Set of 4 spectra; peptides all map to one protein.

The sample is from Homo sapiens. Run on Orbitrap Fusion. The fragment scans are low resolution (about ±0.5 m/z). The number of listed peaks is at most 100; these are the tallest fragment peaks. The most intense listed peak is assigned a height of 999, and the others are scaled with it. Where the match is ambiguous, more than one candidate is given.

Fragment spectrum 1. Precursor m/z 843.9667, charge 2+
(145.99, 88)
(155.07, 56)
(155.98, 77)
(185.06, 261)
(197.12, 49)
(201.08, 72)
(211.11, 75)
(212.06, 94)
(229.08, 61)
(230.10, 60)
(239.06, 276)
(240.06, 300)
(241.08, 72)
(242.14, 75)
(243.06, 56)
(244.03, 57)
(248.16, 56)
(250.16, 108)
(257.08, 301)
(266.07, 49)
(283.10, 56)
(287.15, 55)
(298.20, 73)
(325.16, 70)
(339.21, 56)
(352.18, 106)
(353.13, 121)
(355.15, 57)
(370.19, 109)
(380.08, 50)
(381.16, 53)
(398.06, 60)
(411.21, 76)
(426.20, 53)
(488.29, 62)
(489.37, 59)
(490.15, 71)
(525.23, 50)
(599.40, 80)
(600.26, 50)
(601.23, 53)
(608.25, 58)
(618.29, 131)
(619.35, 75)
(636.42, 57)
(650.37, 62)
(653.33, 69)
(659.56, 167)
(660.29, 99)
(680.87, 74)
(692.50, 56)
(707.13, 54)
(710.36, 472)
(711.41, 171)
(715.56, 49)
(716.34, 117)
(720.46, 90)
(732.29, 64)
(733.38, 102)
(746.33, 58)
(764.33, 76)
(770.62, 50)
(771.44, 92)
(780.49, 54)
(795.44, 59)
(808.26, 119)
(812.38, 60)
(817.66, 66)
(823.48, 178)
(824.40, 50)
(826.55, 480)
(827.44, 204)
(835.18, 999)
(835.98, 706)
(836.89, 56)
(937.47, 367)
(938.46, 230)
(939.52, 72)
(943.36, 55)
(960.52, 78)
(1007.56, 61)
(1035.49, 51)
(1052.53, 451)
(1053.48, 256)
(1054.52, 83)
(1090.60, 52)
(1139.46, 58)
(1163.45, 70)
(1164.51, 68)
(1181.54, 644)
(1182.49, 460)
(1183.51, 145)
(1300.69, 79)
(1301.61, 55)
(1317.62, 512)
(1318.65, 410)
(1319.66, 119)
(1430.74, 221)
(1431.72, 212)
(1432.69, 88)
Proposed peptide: QQIK(+8.01)EDNIGNQLLR(+10.01) (firm, 99%)
Annotation: prec-H2O++ 835.18, y10+ 1181.54, y11+ 1317.62, y6+ 710.36, y10+ isotope 1182.49, y9+ 1052.53, y11+ isotope 1318.65, y8+ 937.47, b2+ 257.08, b2-NH3+ 240.06, b2-H2O+ 239.06, y1+ 185.06, y9+ isotope 1053.48, y8+ isotope 938.46, y12+ 1430.74, y12+ isotope 1431.72, y7+ 823.48, y6+ isotope 711.41, y11++ 659.56, b5-NH3+ 618.29, b3-NH3+ 353.13, y12++ 716.34, b3+ 370.19, b3-H2O+ 352.18, b6-NH3+ 733.38, y11-NH3+ 1300.69, b8-NH3+ 960.52, y3+ 411.21, y2+ 298.20, y10-H2O+ 1163.45, y5+ 653.33, b6-H2O+ 732.29, b4-H2O+ 488.29, a2+ 229.08, y11-NH3+ isotope 1301.61, y9-NH3+ 1035.49, y7+ isotope 824.40

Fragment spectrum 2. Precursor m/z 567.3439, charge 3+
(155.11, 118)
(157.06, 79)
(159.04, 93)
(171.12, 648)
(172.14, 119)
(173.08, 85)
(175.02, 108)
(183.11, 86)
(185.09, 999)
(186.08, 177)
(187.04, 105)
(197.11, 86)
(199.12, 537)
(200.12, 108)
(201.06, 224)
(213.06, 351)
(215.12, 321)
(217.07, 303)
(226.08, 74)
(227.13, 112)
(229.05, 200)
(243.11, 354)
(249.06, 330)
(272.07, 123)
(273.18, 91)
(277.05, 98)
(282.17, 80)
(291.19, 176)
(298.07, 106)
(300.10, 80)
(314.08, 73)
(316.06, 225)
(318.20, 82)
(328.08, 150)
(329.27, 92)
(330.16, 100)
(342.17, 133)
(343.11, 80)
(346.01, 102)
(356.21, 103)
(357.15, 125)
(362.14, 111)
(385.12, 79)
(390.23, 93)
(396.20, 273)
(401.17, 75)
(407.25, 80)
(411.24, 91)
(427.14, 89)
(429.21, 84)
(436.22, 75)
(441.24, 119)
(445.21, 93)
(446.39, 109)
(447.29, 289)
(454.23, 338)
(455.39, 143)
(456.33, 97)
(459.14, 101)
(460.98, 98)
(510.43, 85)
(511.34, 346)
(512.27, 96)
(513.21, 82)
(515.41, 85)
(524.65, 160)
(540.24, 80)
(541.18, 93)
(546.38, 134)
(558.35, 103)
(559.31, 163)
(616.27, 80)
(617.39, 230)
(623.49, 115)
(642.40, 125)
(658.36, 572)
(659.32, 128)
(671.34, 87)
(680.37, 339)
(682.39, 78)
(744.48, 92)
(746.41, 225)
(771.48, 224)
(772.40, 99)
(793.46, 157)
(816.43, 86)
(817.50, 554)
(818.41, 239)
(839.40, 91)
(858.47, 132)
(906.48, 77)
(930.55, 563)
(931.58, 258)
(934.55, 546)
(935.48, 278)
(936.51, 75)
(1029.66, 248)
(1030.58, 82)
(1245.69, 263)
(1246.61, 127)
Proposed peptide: VILESEVIAEAVGVK(+8.01)K(+8.01) (firm, 99%)
Annotation: a2+ 185.09, y9+ 930.55, y8+ 817.50, b2+ 213.06, y4+ 447.29, y12+ 1245.69, y9+ isotope 931.58, y10+ 1029.66, y8+ isotope 818.41, y6+ 617.39, y7+ 746.41, y2+ 291.19, y5+ 546.38, y12+ isotope 1246.61, y1+ 155.11, y12++ 623.49, y3+ 390.23, y14++ 744.48, b6+ 671.34, y10++ 515.41, y10+ isotope 1030.58

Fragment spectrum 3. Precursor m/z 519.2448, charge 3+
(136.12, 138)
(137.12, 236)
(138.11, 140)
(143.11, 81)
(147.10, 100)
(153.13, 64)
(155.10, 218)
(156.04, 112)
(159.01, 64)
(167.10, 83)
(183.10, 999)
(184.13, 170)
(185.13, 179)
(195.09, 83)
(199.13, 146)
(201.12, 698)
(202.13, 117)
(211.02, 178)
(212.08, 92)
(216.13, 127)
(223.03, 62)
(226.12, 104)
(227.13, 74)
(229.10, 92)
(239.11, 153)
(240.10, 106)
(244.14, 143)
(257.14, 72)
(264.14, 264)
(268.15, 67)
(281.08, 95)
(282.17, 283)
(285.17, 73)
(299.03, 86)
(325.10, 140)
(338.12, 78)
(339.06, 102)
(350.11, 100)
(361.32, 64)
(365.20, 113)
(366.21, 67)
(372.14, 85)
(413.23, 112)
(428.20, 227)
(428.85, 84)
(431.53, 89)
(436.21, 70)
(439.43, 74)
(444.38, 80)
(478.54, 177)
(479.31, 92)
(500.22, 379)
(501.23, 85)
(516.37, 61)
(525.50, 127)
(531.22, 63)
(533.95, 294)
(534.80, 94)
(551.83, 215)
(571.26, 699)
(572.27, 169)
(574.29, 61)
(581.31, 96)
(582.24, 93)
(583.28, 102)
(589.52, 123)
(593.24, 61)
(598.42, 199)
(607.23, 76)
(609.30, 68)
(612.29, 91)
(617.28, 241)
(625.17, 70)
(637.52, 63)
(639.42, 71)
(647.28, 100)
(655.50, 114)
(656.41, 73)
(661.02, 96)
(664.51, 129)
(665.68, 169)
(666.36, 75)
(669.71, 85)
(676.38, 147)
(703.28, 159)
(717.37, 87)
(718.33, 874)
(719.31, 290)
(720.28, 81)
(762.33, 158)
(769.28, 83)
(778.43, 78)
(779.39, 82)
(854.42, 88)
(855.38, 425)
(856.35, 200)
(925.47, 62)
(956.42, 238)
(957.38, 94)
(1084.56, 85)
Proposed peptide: EVNEQTHFASMPR(+10.01) (firm, 99%)
Annotation: y6+ 718.33, y5+ 571.26, a2+ 201.12, y7+ 855.38, y4+ 500.22, y6+ isotope 719.31, y2+ 282.17, y2-H2O+ 264.14, y8+ 956.42, y7++ 428.20, y7+ isotope 856.35, y1+ 185.13, b3-H2O+ 325.10, y11++ 664.51, y3+ 413.23, y8+ isotope 957.38, b2+ 229.10, y9+ 1084.56, y4+ isotope 501.23, y1-H2O+ 167.10, y10++ 607.23

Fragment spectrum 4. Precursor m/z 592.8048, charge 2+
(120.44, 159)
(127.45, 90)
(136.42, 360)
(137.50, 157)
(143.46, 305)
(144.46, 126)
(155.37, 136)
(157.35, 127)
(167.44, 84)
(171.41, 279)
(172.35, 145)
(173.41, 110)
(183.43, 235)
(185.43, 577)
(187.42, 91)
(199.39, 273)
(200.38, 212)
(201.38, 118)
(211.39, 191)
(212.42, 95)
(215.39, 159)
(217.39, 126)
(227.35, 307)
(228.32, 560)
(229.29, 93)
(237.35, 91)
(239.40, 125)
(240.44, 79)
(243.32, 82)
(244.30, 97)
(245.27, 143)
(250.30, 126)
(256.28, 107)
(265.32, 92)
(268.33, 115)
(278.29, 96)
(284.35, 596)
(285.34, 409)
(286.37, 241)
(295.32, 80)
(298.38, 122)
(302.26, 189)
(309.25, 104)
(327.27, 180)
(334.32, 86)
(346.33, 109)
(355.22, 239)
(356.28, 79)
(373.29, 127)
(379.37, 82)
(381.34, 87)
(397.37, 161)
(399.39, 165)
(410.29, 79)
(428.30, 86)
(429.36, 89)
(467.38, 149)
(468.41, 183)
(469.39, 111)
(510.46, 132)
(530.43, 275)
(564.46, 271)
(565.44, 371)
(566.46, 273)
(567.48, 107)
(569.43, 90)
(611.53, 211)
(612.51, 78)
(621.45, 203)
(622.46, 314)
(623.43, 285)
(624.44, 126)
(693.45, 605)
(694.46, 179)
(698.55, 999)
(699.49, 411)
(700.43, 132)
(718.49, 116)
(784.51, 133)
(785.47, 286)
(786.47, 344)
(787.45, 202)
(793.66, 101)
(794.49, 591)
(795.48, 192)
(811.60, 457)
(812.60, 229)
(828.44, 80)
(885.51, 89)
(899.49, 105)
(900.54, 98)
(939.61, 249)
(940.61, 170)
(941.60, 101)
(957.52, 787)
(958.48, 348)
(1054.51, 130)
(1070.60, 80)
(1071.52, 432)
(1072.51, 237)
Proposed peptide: INYTYMLTR(+10.01) (firm, 99%)
Annotation: y7+ 957.52, y5+ 693.45, y6+ 794.49, b2+ 228.32, y8+ 1071.52, y7+ isotope 958.48, b6+ 786.47, y4+ 530.43, y8+ isotope 1072.51, b6+ isotope 787.45, y6+ isotope 795.48, y5+ isotope 694.46, y3+ 399.39, b3-H2O+ 373.29, b7+ 899.49, y3-H2O+ 381.34

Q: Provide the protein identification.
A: NF-kappa-B-repressing factor (NKRF, O15226).

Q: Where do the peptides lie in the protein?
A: EVNEQTHFASMPR (82-94), INYTYMLTR (197-205), VILESEVIAEAVGVKK (482-497), QQIKEDNIGNQLLR (547-560).

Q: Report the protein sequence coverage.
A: The coverage comes to 52 of 690 residues, or 8%.